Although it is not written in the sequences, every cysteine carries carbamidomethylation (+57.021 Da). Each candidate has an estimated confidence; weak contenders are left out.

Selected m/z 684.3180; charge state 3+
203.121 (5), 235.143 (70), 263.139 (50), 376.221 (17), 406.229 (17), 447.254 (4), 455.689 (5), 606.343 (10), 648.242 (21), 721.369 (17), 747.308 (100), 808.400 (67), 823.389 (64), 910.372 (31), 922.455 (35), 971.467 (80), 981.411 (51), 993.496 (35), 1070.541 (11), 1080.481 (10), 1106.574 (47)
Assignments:
m/z 747.308: b6
m/z 971.467: y9
m/z 235.143: int VY-CO
m/z 808.400: y8
m/z 981.411: b8
m/z 263.139: int VY
m/z 910.372: b7
m/z 648.242: b5
m/z 721.369: y7
m/z 406.229: y4
m/z 1070.541: y10
m/z 1080.481: b9
m/z 606.343: y6
m/z 455.689: b7^2+
Proposed peptide: HYAEM[+15.9949]VYAVYSDSLSTAK (confidence 0.80); alternatively HYTDMVYAVYSDSLSTAK (confidence 0.10)
More than one peptide fits the precursor and some of the fragments.

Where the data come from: The analysed material came from Pseudomonas putida KT2440. Sample details: strain: PaW85 (KT2440 isogenic); material: whole cells; genotype: rluA deletion; medium: M9 glucose + casamino acids; time: mid-log phase. For digestion, trypsin was used. Run on LTQ Orbitrap XL.